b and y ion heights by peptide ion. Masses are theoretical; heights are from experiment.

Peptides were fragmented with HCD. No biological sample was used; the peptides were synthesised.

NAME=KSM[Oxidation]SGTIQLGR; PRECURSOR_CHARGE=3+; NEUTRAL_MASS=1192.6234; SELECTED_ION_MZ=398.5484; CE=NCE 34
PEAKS
  MZ=175.119|INT=10000 (y1)
  MZ=216.134|INT=427 (b2)
  MZ=232.140|INT=2858 (y2)
  MZ=345.224|INT=5152 (y3)
  MZ=425.210|INT=392 (b8 2+)
  MZ=473.283|INT=5264 (y4)
  MZ=507.223|INT=423 (b5)
  MZ=586.367|INT=476 (y5)
  MZ=608.271|INT=1917 (b6)
  MZ=721.355|INT=391 (b7)
$$$$

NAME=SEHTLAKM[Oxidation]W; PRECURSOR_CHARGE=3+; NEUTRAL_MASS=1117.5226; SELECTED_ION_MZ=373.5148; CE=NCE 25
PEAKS
  MZ=205.097|INT=3577 (y1)
  MZ=217.082|INT=1375 (b2)
  MZ=228.098|INT=759 (b4 2+)
  MZ=276.136|INT=1265 (y4 2+)
  MZ=284.640|INT=778 (b5 2+)
  MZ=352.133|INT=5054 (y2)
  MZ=354.141|INT=3374 (b3)
  MZ=451.731|INT=2295 (y7 2+)
  MZ=455.188|INT=5049 (b4)
  MZ=457.724|INT=490 (b8 2+)
  MZ=480.228|INT=5142 (y3)
  MZ=516.253|INT=3242 (y8 2+)
  MZ=551.265|INT=10000 (y4)
  MZ=568.273|INT=1620 (b5)
  MZ=639.310|INT=1569 (b6)
  MZ=664.349|INT=1006 (y5)
  MZ=765.396|INT=1705 (y6)
  MZ=767.405|INT=1038 (b7)
$$$$

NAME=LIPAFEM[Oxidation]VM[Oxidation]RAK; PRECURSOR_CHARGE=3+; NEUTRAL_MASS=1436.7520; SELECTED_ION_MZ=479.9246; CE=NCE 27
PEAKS
  MZ=147.113|INT=125 (y1)
  MZ=218.150|INT=47 (y2)
  MZ=227.175|INT=1216 (b2)
  MZ=310.681|INT=15 (y5 2+)
  MZ=374.251|INT=120 (y3)
  MZ=384.199|INT=62 (y6 2+)
  MZ=448.720|INT=76 (y7 2+)
  MZ=521.286|INT=160 (y4)
  MZ=522.254|INT=999 (y8 2+)
  MZ=557.773|INT=1078 (y9 2+)
  MZ=606.299|INT=10000 (y10 2+)
  MZ=610.812|INT=21 (b10 2+)
  MZ=620.355|INT=126 (y5)
  MZ=646.331|INT=12 (b11 2+)
  MZ=662.841|INT=64 (y11 2+)
  MZ=767.390|INT=106 (y6)
  MZ=896.433|INT=102 (y7)
  MZ=1043.501|INT=126 (y8)
  MZ=1114.538|INT=54 (y9)
$$$$

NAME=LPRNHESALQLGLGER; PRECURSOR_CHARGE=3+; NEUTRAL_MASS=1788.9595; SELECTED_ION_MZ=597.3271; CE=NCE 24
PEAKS
  MZ=175.119|INT=416 (y1)
  MZ=211.144|INT=29 (b2)
  MZ=304.162|INT=162 (y2)
  MZ=309.677|INT=580 (b5 2+)
  MZ=322.690|INT=206 (y6 2+)
  MZ=361.183|INT=1439 (y3)
  MZ=367.245|INT=86 (b3)
  MZ=374.198|INT=3098 (b6 2+)
  MZ=386.719|INT=454 (y7 2+)
  MZ=417.714|INT=2389 (b7 2+)
  MZ=443.261|INT=418 (y8 2+)
  MZ=453.233|INT=5625 (b8 2+)
  MZ=474.267|INT=984 (y4)
  MZ=478.780|INT=40 (y9 2+)
  MZ=481.288|INT=51 (b4)
  MZ=509.775|INT=5215 (b9 2+)
  MZ=522.296|INT=41 (y10 2+)
  MZ=531.289|INT=7495 (y5)
  MZ=573.804|INT=10000 (b10 2+)
  MZ=586.817|INT=153 (y11 2+)
  MZ=618.347|INT=854 (b5)
  MZ=630.346|INT=4846 (b11 2+)
  MZ=644.373|INT=5000 (y6)
  MZ=655.347|INT=82 (y12 2+)
  MZ=658.857|INT=1517 (b12 2+)
  MZ=715.399|INT=729 (b13 2+)
  MZ=743.910|INT=147 (b14 2+)
  MZ=747.390|INT=281 (b6)
  MZ=772.431|INT=3606 (y7)
  MZ=790.419|INT=114 (y14 2+)
  MZ=808.431|INT=212 (b15 2+)
  MZ=834.422|INT=141 (b7)
  MZ=838.945|INT=316 (y15 2+)
  MZ=885.515|INT=1109 (y8)
  MZ=905.459|INT=598 (b8)
  MZ=956.552|INT=600 (y9)
  MZ=1018.543|INT=723 (b9)
  MZ=1043.584|INT=946 (y10)
  MZ=1146.601|INT=152 (b10)
  MZ=1172.627|INT=126 (y11)
$$$$